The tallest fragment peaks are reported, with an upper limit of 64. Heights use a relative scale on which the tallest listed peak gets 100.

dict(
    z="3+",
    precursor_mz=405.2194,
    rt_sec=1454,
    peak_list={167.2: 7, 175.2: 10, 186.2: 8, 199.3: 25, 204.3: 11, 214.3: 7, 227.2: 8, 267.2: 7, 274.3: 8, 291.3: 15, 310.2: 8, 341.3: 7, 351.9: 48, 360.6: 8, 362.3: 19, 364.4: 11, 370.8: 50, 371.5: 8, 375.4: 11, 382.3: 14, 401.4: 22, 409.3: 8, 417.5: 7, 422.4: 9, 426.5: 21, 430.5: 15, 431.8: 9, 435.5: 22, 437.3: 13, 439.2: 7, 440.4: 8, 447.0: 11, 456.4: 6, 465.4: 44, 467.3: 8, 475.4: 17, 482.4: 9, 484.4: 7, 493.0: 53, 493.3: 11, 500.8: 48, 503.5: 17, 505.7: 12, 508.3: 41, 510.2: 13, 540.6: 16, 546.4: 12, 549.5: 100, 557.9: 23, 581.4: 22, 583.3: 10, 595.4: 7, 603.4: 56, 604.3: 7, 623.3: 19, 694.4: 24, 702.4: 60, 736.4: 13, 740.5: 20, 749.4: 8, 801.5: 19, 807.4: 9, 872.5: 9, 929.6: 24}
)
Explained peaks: y1+ +R = 175.2, y2+ +V = 274.3, y3+ +Y = 437.3, y4+ +A = 508.3, y5+ +H(cam) = 702.4, y5++ = 351.9, y6+ +V = 801.5, y6++ = 401.4, y7+ +A = 872.5, y8+ +G = 929.6, y8++ = 465.4, y9++ +A = 500.8, y10++ +N = 557.9, b2+ +VN = 214.3, y8-H2O++ = 456.4, b3-H2O+ = 267.2, a2+ = 186.2
Match: VNAGAVH(cam)AYVR, probability 90%
Mods: carbamidomethylation on H7
Molecular formula: C53H84N18O15
Precursor mass error: +0.0 ppm
Bond coverage: 10 of 10
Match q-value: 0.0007

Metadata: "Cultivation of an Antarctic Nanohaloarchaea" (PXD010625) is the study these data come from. Conditions of this sample: run type: fraction series; organism: Candidatus Nanohaloarchaeum antarcticus with Halorubrum lacusprofundi (enrichment co-culture); material: cells (whole cell protein extract); extract: SDS-PAGE gel slice, in-gel trypsin digest; fraction: gel slice 52-95 kDa. The proteins had been digested by trypsin. Spectra were acquired on Orbitrap Fusion Lumos. MS2 resolution: low (0.5 m/z tolerance).